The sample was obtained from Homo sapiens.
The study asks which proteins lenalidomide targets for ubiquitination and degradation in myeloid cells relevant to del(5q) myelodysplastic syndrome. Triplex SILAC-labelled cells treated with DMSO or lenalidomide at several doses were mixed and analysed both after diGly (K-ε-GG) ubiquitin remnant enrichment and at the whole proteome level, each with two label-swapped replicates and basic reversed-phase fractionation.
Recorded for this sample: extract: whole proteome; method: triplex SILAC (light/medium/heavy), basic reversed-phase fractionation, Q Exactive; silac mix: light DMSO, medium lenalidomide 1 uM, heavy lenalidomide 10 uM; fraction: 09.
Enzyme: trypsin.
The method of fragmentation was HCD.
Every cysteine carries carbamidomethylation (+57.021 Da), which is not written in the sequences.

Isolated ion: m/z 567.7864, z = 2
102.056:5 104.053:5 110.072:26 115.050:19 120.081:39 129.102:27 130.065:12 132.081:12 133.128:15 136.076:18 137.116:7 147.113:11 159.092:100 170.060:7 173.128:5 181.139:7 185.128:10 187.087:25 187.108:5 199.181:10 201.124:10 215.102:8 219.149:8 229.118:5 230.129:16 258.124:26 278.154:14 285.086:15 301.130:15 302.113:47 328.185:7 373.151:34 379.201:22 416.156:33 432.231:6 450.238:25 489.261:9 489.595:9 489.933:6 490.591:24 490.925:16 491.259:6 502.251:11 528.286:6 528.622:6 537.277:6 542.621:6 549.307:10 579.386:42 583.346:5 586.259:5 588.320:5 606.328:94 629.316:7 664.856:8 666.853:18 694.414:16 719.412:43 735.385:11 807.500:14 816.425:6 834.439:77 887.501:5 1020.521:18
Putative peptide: (carb)-AWDIGVATMK
Posterior probability: 99%
Modifications: carbamylation on the N-terminus; Calculated mass: 1133.5539 Da; Mass error: +3.8 ppm; Backbone bonds with an ion: 9 of 9; Protein: Peptidyl-prolyl cis-trans isomerase FKBP5 (FKBP5, Q13451); Location: 89-98; Order not shown by the fragments: none
Fragment assignments:
102.056 5 unassigned
104.053 5 immonium M
110.072 26 unassigned
115.050 19 b1
120.081 39 unassigned
129.102 27 y1-18
130.065 12 unassigned
132.081 12 unassigned
133.128 15 unassigned
136.076 18 unassigned
137.116 7 unassigned
147.113 11 y1
159.092 100 immonium W
170.060 7 unassigned
173.128 5 unassigned
181.139 7 unassigned
185.128 10 unassigned
187.087 25 unassigned
187.108 5 unassigned
199.181 10 unassigned
201.124 10 int. DI-28
215.102 8 unassigned
219.149 8 unassigned
229.118 5 int. DI
230.129 16 unassigned
258.124 26 unassigned
278.154 14 y2
285.086 15 unassigned
301.130 15 b2
302.113 47 int. WD
328.185 7 unassigned
373.151 34 unassigned
379.201 22 y3
416.156 33 b3
432.231 6 y4-18
450.238 25 y4
489.261 9 unassigned
489.595 9 unassigned
489.933 6 unassigned
490.591 24 unassigned
490.925 16 unassigned
491.259 6 unassigned
502.251 11 y9-17^2
528.286 6 unassigned
528.622 6 unassigned
537.277 6 unassigned
542.621 6 unassigned
549.307 10 y5
579.386 42 unassigned
583.346 5 unassigned
586.259 5 b5
588.320 5 y6-18
606.328 94 y6
629.316 7 unassigned
664.856 8 unassigned
666.853 18 unassigned
694.414 16 unassigned
719.412 43 y7
735.385 11 unassigned
807.500 14 unassigned
816.425 6 y8-18
834.439 77 y8
887.501 5 unassigned
1020.521 18 y9